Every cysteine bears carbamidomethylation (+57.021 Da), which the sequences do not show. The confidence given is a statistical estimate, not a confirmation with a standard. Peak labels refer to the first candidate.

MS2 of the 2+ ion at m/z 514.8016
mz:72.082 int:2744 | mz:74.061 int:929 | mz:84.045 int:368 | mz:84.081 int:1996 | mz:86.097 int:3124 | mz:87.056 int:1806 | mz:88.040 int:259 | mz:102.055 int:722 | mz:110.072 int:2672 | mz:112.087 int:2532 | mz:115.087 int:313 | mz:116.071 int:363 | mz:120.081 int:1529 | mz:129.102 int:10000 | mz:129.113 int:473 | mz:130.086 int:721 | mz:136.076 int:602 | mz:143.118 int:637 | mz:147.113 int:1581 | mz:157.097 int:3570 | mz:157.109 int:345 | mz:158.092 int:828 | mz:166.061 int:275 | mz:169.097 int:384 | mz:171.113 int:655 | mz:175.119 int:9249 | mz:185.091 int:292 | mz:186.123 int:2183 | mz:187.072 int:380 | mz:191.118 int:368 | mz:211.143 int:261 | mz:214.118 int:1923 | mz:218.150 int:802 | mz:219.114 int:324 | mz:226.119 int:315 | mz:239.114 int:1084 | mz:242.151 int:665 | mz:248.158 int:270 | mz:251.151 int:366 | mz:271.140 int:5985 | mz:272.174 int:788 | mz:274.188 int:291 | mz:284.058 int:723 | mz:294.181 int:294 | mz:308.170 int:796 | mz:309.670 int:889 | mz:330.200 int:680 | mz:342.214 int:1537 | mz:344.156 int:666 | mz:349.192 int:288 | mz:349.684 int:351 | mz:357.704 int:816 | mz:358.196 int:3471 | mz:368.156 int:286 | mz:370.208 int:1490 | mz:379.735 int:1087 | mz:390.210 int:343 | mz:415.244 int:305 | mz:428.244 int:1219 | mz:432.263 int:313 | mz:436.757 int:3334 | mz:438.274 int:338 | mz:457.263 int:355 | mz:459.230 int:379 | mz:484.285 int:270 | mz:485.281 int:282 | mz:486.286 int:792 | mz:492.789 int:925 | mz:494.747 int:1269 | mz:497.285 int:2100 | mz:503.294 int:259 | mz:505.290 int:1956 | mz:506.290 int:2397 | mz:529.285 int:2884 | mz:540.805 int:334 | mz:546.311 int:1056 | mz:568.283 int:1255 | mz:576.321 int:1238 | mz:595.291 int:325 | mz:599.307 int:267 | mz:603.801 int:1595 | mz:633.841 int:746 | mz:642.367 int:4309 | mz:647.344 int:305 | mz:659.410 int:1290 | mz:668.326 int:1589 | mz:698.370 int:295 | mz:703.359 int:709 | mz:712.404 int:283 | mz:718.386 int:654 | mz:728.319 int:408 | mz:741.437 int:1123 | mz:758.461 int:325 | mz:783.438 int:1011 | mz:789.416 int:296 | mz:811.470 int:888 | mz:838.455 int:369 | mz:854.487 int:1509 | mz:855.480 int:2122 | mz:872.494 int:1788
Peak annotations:
- 175.119: y1
- 432.263: y3
- 546.311: y4
- 330.200: y5++
- 758.461: y6
- 379.735: y6++
- 436.757: y7++
- 486.286: y8++
- 157.097: b2
- 271.140: b3
- 370.208: b4
- 854.487: b8
- 157.109: y1-H2O
- 158.092: y1-NH3
- 415.244: y3-NH3
- 529.285: y4-NH3
- 642.367: y5-NH3
- 741.437: y6-NH3
- 855.480: y7-NH3
- 428.244: y7-NH3++
- 129.102: a2
- 342.214: a4
- 506.290: p-NH3++
- 186.123: internal-VN-CO
- 214.118: internal-VN
- 485.281: internal-LNTR
- 72.082: V immonium
- 74.061: T immonium
- 86.097: L/I immonium
- 87.056: N immonium
- 112.087: R-NH3 immonium
- 129.113: R immonium
Best hit: GVNVLNTRR (very high, 99%)
Modified residues: none | Molecular formula: C42H77N17O13 | Mass error: -0.0 ppm | Share of listed intensity explained: 58% | Cleavages seen: 7 of 8 | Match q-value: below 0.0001 | Taxon: Frankia alni | Order not fixed by the main ion series: T7-R8
Likely co-fragmented peptide: AAVAAAVSSGAR, 2+, precursor 515.79. Ions: b3 242.151, y4 390.210, y7 647.344, y8 718.386, y9 789.416

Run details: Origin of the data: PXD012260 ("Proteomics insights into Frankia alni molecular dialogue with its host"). Organism(s): Frankia alni ACN14a. Conditions of this sample: strain: ACN14a. Cleaved with trypsin. Measured on Q Exactive.